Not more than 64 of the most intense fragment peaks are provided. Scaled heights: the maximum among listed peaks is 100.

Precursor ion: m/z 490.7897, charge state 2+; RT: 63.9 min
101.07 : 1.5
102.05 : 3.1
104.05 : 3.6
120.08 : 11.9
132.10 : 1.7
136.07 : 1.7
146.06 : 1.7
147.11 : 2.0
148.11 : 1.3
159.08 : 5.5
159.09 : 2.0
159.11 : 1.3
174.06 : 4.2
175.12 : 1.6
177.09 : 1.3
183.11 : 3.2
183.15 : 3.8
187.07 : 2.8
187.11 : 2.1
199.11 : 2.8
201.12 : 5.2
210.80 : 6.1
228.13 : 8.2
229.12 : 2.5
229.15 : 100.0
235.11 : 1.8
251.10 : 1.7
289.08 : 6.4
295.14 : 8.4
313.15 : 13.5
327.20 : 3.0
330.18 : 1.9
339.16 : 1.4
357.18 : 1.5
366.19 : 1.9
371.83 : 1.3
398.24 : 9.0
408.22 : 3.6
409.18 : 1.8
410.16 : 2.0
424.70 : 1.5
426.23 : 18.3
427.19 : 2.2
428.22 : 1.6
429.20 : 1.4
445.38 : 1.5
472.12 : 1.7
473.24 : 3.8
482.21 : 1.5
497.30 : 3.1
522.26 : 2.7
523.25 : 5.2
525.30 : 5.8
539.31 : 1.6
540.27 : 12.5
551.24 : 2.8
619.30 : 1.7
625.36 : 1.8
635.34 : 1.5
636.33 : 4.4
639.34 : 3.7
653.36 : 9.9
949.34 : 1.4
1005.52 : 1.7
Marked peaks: 132.10 [y1]; 229.15 [y2]; 228.13 [b2]; 426.23 [b4]; 540.27 [b5]; 653.36 [b6]; 408.22 [b4-H2O]; 522.26 [b5-H2O]; 523.25 [b5-NH3]; 635.34 [b6-H2O]; 636.33 [b6-NH3]; 398.24 [a4]; 625.36 [a6]; 199.11 [internal-PT]; 295.14 [internal-NPT-H2O]; 313.15 [internal-NPT]; 327.20 [internal-NIV]; 427.19 [internal-NPTN]; 525.30 [internal-PTNIV]
First choice: INPTNIVPI
Confidence: confident
Modified residues: none
Molecular formula: C45H77N11O13
Theoretical neutral mass: 979.5702 Da
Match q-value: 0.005
Protein: Uncharacterized protein LOC116295164 (LOC116295164, A0A6P8I1K6)
Residues: 277-285
Specificity: one end was not made by the enzyme

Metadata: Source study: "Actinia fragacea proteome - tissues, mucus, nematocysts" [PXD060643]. Source species: Actinia fragacea. Sample conditions: extract: SDT buffer protein extract, trypsin digest. Digestion was done with trypsin. Instrument: Q Exactive HF, HCD.